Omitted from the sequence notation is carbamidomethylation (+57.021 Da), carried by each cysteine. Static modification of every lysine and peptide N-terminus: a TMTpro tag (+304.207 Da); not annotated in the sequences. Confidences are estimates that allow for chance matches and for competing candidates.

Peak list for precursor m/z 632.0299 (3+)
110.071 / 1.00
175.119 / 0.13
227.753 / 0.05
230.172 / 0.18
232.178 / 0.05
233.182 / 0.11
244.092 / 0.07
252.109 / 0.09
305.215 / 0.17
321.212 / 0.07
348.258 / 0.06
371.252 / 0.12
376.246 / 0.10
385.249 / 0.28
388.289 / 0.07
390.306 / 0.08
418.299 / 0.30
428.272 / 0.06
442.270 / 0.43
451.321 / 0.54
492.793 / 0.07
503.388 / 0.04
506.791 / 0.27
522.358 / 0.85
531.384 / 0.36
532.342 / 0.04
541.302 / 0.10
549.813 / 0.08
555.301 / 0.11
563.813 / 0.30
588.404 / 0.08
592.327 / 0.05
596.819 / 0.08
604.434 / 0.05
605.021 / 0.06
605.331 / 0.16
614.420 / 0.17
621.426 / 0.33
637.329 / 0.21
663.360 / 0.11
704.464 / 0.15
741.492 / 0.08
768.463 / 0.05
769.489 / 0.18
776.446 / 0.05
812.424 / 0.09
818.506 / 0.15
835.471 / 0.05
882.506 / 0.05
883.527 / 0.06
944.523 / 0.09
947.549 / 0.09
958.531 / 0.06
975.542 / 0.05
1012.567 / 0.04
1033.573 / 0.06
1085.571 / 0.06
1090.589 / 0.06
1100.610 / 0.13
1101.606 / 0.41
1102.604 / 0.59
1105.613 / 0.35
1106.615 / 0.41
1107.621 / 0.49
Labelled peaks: 110.07 is H immonium; 244.09 is int NE; 252.11 is int HN; 305.22 is intact tag; 376.25 is b4-H2O^2+; 385.25 is b4^2+; 390.31 is a1; 418.30 is b1; 442.27 is b5^2+; 451.32 is y1; 503.39 is a2; 506.79 is b6^2+; 522.36 is y2; 531.38 is b2; 555.30 is b7-NH3^2+; 563.81 is b7^2+; 604.43 is a3; 614.42 is b3-H2O; 621.43 is y3; 637.33 is b8^2+; 704.46 is y4-CH4SO; 741.49 is a4; 768.46 is y4; 769.49 is b4; 818.51 is y5-CH4SO; 882.51 is y5; 883.53 is b5; 947.55 is y6-CH4SO; 1012.57 is b6
Candidate peptides:
1. LLTHNENM(+15.99)VAK (confident, 99%)
Modifications: oxidation on M8 | Precursor mass error: +2.1 ppm | Matched intensity: 59% | Protein: Large ribosomal subunit protein uL1 (RPL10A, P62906) | Residues: 137-147 | Taxon: Homo sapiens | Neutral mass: 1893.068 Da | Termini: one end was not made by the enzyme | Order not fixed by the main ion series: T3-H4

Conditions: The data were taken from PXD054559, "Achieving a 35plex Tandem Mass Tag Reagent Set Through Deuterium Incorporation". The sample originates from Homo sapiens. Proteins were subjected to digestion with trypsin. Ions fragmented via HCD.